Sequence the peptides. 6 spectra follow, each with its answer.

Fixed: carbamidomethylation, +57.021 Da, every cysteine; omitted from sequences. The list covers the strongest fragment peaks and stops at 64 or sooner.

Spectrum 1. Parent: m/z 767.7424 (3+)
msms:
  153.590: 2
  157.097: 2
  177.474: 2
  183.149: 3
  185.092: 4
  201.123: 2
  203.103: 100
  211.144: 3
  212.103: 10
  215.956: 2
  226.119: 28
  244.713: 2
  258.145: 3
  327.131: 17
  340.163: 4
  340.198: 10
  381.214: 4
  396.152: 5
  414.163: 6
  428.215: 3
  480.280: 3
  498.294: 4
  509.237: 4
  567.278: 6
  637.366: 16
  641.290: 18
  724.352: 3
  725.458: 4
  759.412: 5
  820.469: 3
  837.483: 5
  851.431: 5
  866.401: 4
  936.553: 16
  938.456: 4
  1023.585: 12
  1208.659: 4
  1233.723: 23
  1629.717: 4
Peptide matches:
- PNKPTVTVVSPLPNDSINPQPS (prob. 0.90)
Intensity explained: 80%
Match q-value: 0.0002
Precursor neutral mass: 2300.205 Da
Fragment matches: 183.149 internal PL-CO; 185.092 y(2)-H2O; 201.123 internal TV; 203.103 y(2); 211.144 internal PL; 212.103 b(2); 226.119 internal PQ; 327.131 internal PND; 340.163 internal NPQ; 340.198 b(3); 414.163 internal PNDS; 428.215 y(4); 498.294 internal PTVTV; 637.366 b(6); 641.290 internal PNDSIN; 837.483 b(8); 936.553 b(9); 1023.585 b(10); 1233.723 b(12)

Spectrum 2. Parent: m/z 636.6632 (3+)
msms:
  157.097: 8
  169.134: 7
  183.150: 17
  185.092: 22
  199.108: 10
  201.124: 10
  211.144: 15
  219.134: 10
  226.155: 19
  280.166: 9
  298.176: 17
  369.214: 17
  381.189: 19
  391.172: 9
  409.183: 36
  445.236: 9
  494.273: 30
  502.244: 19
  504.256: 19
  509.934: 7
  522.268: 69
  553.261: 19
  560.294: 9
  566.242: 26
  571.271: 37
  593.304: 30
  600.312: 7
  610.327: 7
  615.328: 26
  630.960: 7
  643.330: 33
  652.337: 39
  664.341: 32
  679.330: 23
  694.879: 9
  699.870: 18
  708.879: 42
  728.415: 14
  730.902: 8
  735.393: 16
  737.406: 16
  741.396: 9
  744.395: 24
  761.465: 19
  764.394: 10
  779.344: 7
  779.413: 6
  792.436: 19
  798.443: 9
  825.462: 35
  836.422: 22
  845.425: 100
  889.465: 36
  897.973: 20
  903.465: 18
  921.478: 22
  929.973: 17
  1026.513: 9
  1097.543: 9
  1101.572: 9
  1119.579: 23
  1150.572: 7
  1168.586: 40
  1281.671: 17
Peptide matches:
- SPSHIAAKEPTPSIASDIS (prob. 0.99)
Intensity explained: 62%
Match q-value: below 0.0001
Precursor neutral mass: 1906.968 Da
Fragment matches: 157.097 a(2); 185.092 b(2); 199.108 internal PT; 201.124 y(2)-H2O; 219.134 y(2); 280.166 internal PSI-H2O; 298.176 internal PSI; 369.214 internal PSIA; 381.189 a(4); 391.172 b(4)-H2O; 409.183 b(4); 494.273 a(5); 504.256 b(5)-H2O; 522.268 b(5); 560.294 b(11)^2; 571.271 internal PSIASD; 593.304 b(6); 600.312 b(12)-NH3^2; 643.330 b(13)-H2O^2; 652.337 b(13)^2; 664.341 b(7); 699.870 b(14)-H2O^2; 708.879 b(14)^2; 735.393 b(15)-H2O^2; 741.396 y(15)-H2O^2; 744.395 b(15)^2; 792.436 b(8); 836.422 b(17)-H2O^2; 845.425 b(17)^2; 903.465 b(9)-H2O; 921.478 b(9); 1101.572 b(11)-H2O; 1119.579 b(11)

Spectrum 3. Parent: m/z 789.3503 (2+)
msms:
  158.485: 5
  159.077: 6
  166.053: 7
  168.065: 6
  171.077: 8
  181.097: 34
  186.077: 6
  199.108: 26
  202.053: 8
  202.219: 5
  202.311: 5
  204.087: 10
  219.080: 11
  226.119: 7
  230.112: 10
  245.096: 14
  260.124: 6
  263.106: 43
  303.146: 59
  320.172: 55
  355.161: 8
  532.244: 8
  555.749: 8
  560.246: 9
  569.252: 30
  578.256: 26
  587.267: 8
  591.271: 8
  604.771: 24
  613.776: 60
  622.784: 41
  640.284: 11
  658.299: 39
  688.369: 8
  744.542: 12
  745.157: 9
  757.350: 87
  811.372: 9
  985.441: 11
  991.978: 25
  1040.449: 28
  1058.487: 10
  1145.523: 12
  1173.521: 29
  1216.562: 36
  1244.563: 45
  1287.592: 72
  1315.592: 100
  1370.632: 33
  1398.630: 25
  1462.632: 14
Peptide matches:
- YRPGYSSSSTSAAM[+15.9949]P (prob. 0.99)
Intensity explained: 72%
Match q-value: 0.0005
Precursor neutral mass: 1576.686 Da
Fragment matches: 159.077 internal SA; 199.108 y(2)-CH4SO; 219.080 internal AM[+15.9949]; 230.112 internal SAA; 245.096 y(2)-H2O; 260.124 internal TSA; 263.106 y(2); 303.146 b(2)-NH3; 320.172 b(2); 578.256 b(11)-H2O^2; 587.267 b(11)^2; 613.776 b(12)-H2O^2; 622.784 b(12)^2; 658.299 b(13)^2; 757.350 precursor-CH4SO^2; 811.372 b(7); 985.441 b(9); 1145.523 a(11); 1173.521 b(11); 1216.562 a(12); 1244.563 b(12); 1287.592 a(13); 1315.592 b(13); 1398.630 b(14)-CH4SO; 1462.632 b(14)

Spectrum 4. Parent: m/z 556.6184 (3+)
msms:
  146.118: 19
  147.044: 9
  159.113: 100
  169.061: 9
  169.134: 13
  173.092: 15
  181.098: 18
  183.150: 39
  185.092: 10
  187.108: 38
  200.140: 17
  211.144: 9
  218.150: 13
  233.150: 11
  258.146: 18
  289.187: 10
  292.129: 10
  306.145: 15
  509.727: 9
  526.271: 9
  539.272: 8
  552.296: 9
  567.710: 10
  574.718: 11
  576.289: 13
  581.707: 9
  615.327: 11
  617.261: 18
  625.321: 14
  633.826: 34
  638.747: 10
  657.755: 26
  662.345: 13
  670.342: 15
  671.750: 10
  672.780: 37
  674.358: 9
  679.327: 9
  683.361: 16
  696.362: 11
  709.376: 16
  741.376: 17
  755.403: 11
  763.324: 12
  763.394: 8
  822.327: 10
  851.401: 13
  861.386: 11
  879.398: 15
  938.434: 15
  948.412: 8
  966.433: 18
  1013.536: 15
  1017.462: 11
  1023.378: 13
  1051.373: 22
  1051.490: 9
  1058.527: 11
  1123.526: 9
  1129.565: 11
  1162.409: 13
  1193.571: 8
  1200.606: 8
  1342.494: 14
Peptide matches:
- SVAAYVSARTM[+15.9949]PEAKA (prob. 0.90)
Intensity explained: 29%
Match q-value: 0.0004
Precursor neutral mass: 1666.833 Da
Fragment matches: 159.113 a(2); 187.108 b(2); 200.140 y(2)-H2O; 218.150 y(2); 258.146 b(3); 289.187 y(3); 306.145 internal AAY; 539.272 y(10)^2; 670.342 y(12)^2; 709.376 y(14)-CH4SO^2; 741.376 y(14)^2; 1013.536 y(10)-CH4SO

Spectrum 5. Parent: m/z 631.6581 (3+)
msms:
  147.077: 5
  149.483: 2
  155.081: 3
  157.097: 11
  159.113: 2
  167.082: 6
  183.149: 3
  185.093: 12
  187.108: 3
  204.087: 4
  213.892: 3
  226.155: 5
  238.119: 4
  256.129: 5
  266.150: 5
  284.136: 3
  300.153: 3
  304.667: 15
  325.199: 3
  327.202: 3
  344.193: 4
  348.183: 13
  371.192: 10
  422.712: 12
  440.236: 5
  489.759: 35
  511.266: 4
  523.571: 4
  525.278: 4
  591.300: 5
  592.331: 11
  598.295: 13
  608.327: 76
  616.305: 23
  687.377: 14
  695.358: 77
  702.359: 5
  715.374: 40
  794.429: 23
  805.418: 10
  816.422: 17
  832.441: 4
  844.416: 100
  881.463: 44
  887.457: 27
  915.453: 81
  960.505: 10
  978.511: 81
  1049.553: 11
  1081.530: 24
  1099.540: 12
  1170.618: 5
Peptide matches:
- GREVSSVEAPSVSPARHQ (prob. 0.99)
Intensity explained: 93%
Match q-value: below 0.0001
Precursor neutral mass: 1891.952 Da
Fragment matches: 147.077 y(1); 157.097 internal PS-CO; 159.113 internal VS-CO; 167.082 internal PS-H2O; 185.093 internal PS; 187.108 internal VS; 238.119 internal APS-H2O; 256.129 internal APS; 284.136 y(2); 300.153 internal VEA; 304.667 y(5)^2; 325.199 internal PAR; 348.183 y(6)^2; 371.192 internal PSVS; 422.712 b(8)^2; 440.236 y(3); 489.759 y(9)^2; 525.278 y(10)^2; 591.300 y(5)-NH3; 598.295 b(6)-H2O; 608.327 y(5); 616.305 b(6); 687.377 a(7); 695.358 y(6); 715.374 b(7); 794.429 y(7); 805.418 b(16)^2; 816.422 a(8); 844.416 b(8); 881.463 y(8); 887.457 a(9); 915.453 b(9); 960.505 y(9)-H2O; 978.511 y(9); 1049.553 y(10); 1081.530 b(11)-H2O; 1099.540 b(11)

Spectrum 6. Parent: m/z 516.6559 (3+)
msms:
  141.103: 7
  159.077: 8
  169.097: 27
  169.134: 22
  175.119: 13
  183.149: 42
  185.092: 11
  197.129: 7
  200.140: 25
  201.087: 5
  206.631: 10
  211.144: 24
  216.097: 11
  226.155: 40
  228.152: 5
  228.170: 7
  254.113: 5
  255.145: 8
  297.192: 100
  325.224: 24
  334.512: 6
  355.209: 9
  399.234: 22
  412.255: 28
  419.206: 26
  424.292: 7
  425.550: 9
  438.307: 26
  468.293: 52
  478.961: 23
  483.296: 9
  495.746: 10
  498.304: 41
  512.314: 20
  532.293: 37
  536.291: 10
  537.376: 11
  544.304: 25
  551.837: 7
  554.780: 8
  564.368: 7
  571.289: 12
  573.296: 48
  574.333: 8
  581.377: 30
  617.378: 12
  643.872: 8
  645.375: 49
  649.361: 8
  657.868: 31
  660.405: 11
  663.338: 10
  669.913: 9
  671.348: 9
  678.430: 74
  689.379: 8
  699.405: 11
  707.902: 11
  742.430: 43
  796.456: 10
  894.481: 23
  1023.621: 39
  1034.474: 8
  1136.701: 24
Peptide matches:
- IPKVVKSPSSLPAKP (prob. 0.99)
Intensity explained: 36%
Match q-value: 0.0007
Precursor neutral mass: 1546.946 Da
Fragment matches: 183.149 a(2); 206.631 y(4)^2; 211.144 b(2); 226.155 y(2)-H2O; 297.192 y(3)-H2O; 325.224 internal PKV; 412.255 y(4); 424.292 internal PKVV; 438.307 b(4); 478.961 y(14)^3; 512.314 b(10)^2; 537.376 b(5); 617.378 b(12)^2; 660.405 y(13)-H2O^2; 699.405 y(7); 796.456 y(8); 1023.621 b(10); 1136.701 b(11)

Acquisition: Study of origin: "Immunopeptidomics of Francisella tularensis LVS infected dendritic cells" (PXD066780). The study identifies MHC class II peptides from Francisella tularensis presented by mouse bone marrow-derived dendritic cells infected with the LVS strain or its dsbA deletion mutant, with lipopolysaccharide-stimulated uninfected cells as controls. It also compares the proteomes of in vitro cultured LVS and LVS dsbA mutant bacteria by label-free quantitation. No digest: the peptides were measured without adding a protease. The experiment used Q Exactive as its mass spectrometer.